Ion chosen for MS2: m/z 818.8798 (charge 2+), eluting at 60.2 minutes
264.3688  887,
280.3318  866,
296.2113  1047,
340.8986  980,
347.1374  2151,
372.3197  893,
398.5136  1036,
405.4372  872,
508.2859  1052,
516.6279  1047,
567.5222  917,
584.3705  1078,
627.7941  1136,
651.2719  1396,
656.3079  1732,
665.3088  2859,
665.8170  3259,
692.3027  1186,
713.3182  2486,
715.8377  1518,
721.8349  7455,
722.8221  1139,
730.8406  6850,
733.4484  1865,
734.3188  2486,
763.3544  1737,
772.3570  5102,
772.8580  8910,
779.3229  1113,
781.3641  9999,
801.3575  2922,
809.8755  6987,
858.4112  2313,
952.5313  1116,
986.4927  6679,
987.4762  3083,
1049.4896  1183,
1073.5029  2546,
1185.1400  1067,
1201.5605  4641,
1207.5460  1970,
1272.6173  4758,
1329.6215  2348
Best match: GLQMGTNRGASQAGMTG
Assignment confidence: confident, 99%
Also possible: none in contention
Modifications: none | Elemental formula: C63H109N23O24S2 | Explained intensity: 70% | Taxon: Homo sapiens | Residues the ladder does not order: G1-M4, G5-T6, N7-R8, G9-A10
What each peak is: 651.2719 [y7+], 779.3229 [y9+], 1049.4896 [y11+], 1207.5460 [y13+], 858.4112 [b8+], 986.4927 [b10+], 1073.5029 [b11+], 1201.5605 [b12+], 1272.6173 [b13+], 1329.6215 [b14+], 665.3088 [b14++], 730.8406 [b15++], 781.3641 [b16++], 347.1374 [y4-H2O+], 627.7941 [b13-H2O++], 656.3079 [b14-H2O++], 721.8349 [b15-H2O++], 772.3570 [b16-H2O++], 772.8580 [b16-NH3++], 809.8755 [parent-H2O++]

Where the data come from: Sample source (organism): Homo sapiens. The study profiles HLA class I and class II (HLA-DR) ligandomes of primary acute myeloid leukemia tumor samples and two AML cell lines to look for endogenous neoantigens from recurrent shared mutations such as NPM1. Thirteen patient PBMC samples were each measured three times with complementary acquisition methods on an Orbitrap Elite, and the cell lines were measured on a Fusion Lumos. The sample: material: peripheral blood mononuclear cells; clinical group: acute myeloid leukemia; extract: HLA-bound peptides (immunoprecipitation). The peptides were not produced by a protease digestion step. Fragmentation method: CID.